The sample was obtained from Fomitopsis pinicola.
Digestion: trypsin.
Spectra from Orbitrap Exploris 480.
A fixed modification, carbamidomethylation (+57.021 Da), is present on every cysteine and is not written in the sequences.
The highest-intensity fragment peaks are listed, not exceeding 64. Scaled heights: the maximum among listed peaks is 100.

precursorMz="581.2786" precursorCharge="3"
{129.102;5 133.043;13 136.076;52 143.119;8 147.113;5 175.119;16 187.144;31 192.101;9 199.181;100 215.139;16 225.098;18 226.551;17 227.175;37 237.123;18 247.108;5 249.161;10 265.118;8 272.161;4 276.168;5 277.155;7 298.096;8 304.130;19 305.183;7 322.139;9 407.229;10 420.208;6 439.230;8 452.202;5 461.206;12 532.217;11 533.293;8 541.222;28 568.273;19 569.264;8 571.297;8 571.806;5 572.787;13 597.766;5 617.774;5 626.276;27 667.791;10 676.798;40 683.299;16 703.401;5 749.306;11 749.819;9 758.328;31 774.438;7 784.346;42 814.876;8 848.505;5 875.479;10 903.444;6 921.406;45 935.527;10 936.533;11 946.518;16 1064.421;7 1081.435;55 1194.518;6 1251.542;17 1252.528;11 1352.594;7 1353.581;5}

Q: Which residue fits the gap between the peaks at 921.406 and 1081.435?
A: Difference 160.029, in line with cysteine (C) with carbamidomethylation (residue mass 160.031).

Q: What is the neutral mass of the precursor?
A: 1740.814 Da, which is the difference m/z − 1.00728 multiplied by 3.

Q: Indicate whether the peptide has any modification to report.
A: No modifications to list.

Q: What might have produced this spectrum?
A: {"ILYTGICHTDEYTR": "99%"}

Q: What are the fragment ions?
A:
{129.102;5[unassigned] 133.043;13[C(cam) immonium] 136.076;52[Y immonium] 143.119;8[unassigned] 147.113;5[unassigned] 175.119;16[y1] 187.144;31[unassigned] 192.101;9[unassigned] 199.181;100[a2] 215.139;16[unassigned] 225.098;18[unassigned] 226.551;17[unassigned] 227.175;37[b2] 237.123;18[internal-YT-CO] 247.108;5[internal-YT-H2O] 249.161;10[internal-LY-CO] 265.118;8[internal-YT] 272.161;4[internal-TGI] 276.168;5[y2] 277.155;7[internal-LY] 298.096;8[internal-CH] 304.130;19[internal-YTG-H2O] 305.183;7[unassigned] 322.139;9[internal-YTG] 407.229;10[unassigned] 420.208;6[unassigned] 439.230;8[y3] 452.202;5[y7-H2O^2+] 461.206;12[y7^2+] 532.217;11[y8-H2O^2+] 533.293;8[unassigned] 541.222;28[y8^2+] 568.273;19[y4] 569.264;8[unassigned] 571.297;8[unassigned] 571.806;5[unassigned] 572.787;13[unassigned] 597.766;5[y9^2+] 617.774;5[unassigned] 626.276;27[y10^2+] 667.791;10[y11-H2O^2+] 676.798;40[y11^2+] 683.299;16[y5] 703.401;5[unassigned] 749.306;11[unassigned] 749.819;9[y12-NH3^2+] 758.328;31[y12^2+] 774.438;7[unassigned] 784.346;42[y6] 814.876;8[y13^2+] 848.505;5[unassigned] 875.479;10[unassigned] 903.444;6[unassigned] 921.406;45[y7] 935.527;10[unassigned] 936.533;11[unassigned] 946.518;16[unassigned] 1064.421;7[unassigned] 1081.435;55[y8] 1194.518;6[y9] 1251.542;17[y10] 1252.528;11[unassigned] 1352.594;7[y11] 1353.581;5[unassigned]}
Probable second peptide in the scan: TLATAAVDATVK [z=2] - y1 147.11, b2 215.14, y5 533.29, y7 703.40, y8 774.44, y9 875.48, y10 946.52